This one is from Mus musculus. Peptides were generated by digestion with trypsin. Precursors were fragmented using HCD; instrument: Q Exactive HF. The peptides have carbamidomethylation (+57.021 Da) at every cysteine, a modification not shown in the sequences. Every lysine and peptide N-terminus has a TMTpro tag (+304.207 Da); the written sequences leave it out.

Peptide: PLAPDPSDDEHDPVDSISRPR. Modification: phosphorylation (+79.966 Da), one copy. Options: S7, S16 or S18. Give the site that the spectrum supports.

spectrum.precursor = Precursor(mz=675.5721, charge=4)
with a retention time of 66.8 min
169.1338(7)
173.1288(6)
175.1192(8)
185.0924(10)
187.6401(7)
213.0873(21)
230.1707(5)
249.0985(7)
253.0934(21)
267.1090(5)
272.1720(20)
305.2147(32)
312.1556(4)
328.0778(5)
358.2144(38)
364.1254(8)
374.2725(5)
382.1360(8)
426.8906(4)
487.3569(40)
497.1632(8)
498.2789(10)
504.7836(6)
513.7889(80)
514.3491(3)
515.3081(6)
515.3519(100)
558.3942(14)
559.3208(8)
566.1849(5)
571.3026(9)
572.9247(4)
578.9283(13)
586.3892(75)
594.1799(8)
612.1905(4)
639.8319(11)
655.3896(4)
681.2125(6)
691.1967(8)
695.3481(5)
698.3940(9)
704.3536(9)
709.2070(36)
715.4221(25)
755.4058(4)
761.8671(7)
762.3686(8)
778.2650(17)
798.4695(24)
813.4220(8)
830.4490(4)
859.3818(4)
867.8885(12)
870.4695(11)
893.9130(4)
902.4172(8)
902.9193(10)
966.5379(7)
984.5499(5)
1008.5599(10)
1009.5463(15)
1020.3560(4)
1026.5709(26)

So it is S7: PLAPDPS(ph)DDEHDPVDSISRPR. A modification at S7 accounts for y6 2+ at 358.2144, y9 2+ at 513.7889 and y9 at 1026.5709, whereas one at S16 does not. Localization to S7 is in line with y6 2+ at 358.2144, y9 2+ at 513.7889 and y9 at 1026.5709; localization to S18 is not.

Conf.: 99%
Interpreted peaks:
* 175.1192 = y1
* 185.0924 = int PD-CO
* 213.0873 = int PD
* 249.0985 = int EH-H2O
* 253.0934 = int HD
* 267.1090 = int EH
* 272.1720 = y2
* 305.2147 = intact tag
* 312.1556 = int DPV
* 358.2144 = y6 2+
* 364.1254 = int DEH-H2O
* 374.2725 = a1
* 382.1360 = int DEH
* 426.8906 = y11 3+
* 487.3569 = a2
* 497.1632 = int DDEH
* 498.2789 = y4-NH3
* 504.7836 = y9-H2O 2+
* 513.7889 = y9 2+
* 515.3081 = y4
* 515.3519 = b2
* 558.3942 = a3
* 571.3026 = y10 2+
* 586.3892 = b3
* 639.8319 = y11 2+
* 695.3481 = y12-H2O 2+
* 698.3940 = y6-NH3
* 704.3536 = y12 2+
* 715.4221 = y6
* 761.8671 = y13 2+
* 762.3686 = y13 2+ isotope
* 798.4695 = b5
* 813.4220 = y7-NH3
* 830.4490 = y7
* 902.4172 = y16-H3PO4 2+
* 902.9193 = y16-H3PO4 2+ isotope
* 1008.5599 = y9-H2O
* 1009.5463 = y9-NH3
* 1026.5709 = y9